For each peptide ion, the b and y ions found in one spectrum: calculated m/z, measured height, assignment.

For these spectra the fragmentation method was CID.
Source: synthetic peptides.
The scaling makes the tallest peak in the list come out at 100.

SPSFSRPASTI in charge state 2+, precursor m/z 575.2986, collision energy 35
```
185.092=18 [b2+]
233.150=19 [y2+]
272.124=9 [b3+]
320.182=6 [y3+]
331.666=1 [b6++]
366.206=1 [y7++]
380.193=1 [b7++]
391.219=12 [y4+]
415.711=4 [b8++]
419.193=17 [b4+]
459.227=8 [b9++]
483.256=25 [y9++]
488.271=94 [y5+]
506.225=11 [b5+]
509.751=94 [b10++]
531.783=43 [y10++]
644.373=30 [y6+]
662.326=83 [b6+]
731.405=100 [y7+]
759.378=1 [b7+]
830.416=22 [b8+]
878.473=42 [y8+]
917.448=37 [b9+]
965.505=53 [y9+]
1018.495=13 [b10+]
1062.558=1 [y10+]
```

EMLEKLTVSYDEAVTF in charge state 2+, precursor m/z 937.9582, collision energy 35
```
267.134=10 [y2+]
366.202=12 [y3+]
374.174=4 [b3+]
437.239=7 [y4+]
503.217=11 [b4+]
516.276=9 [b9++]
566.282=31 [y5+]
631.312=20 [b5+]
655.321=6 [b11++]
681.309=23 [y6+]
719.842=12 [b12++]
744.396=44 [b6+]
751.375=13 [y13++]
755.361=59 [b13++]
804.895=25 [b14++]
807.917=47 [y14++]
844.372=27 [y7+]
845.444=68 [b7+]
855.419=100 [b15++]
873.437=28 [y15++]
931.404=2 [y8+]
944.512=55 [b8+]
1030.473=34 [y9+]
1031.544=40 [b9+]
1131.520=21 [y10+]
1194.608=47 [b10+]
1244.604=8 [y11+]
1309.634=20 [b11+]
1372.699=7 [y12+]
1438.677=10 [b12+]
1501.742=27 [y13+]
1509.714=24 [b13+]
1608.783=61 [b14+]
1614.826=3 [y14+]
1709.830=1 [b15+]
1745.867=1 [y15+]
```

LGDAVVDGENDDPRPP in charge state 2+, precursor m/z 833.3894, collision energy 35
```
286.140=2 [b3+]
357.177=1 [b4+]
369.224=5 [y3+]
456.245=6 [b5+]
466.277=100 [y4+]
470.212=2 [y8++]
555.314=6 [b6+]
556.236=1 [y10++]
581.304=7 [y5+]
655.305=1 [y12++]
670.341=14 [b7+]
696.331=7 [y6+]
727.331=6 [b14++]
727.362=6 [b8+]
748.337=2 [y14++]
775.858=39 [b15++]
776.847=15 [y15++]
810.374=26 [y7+]
856.405=5 [b9+]
939.417=3 [y8+]
970.448=1 [b10+]
996.438=22 [y9+]
1085.475=10 [b11+]
1111.465=23 [y10+]
1200.501=75 [b12+]
1210.533=27 [y11+]
1297.554=1 [b13+]
1309.602=3 [y12+]
1380.639=1 [y13+]
1453.655=11 [b14+]
1550.708=4 [b15+]
```

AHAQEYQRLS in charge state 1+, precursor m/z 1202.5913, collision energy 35
```
375.235=2 [y3+]
408.199=3 [b4+]
503.294=2 [y4+]
537.242=10 [b5+]
666.357=33 [y5+]
700.305=21 [b6+]
795.400=5 [y6+]
828.363=25 [b7+]
923.458=8 [y7+]
984.465=100 [b8+]
994.495=12 [y8+]
1097.549=81 [b9+]
1131.554=3 [y9+]
```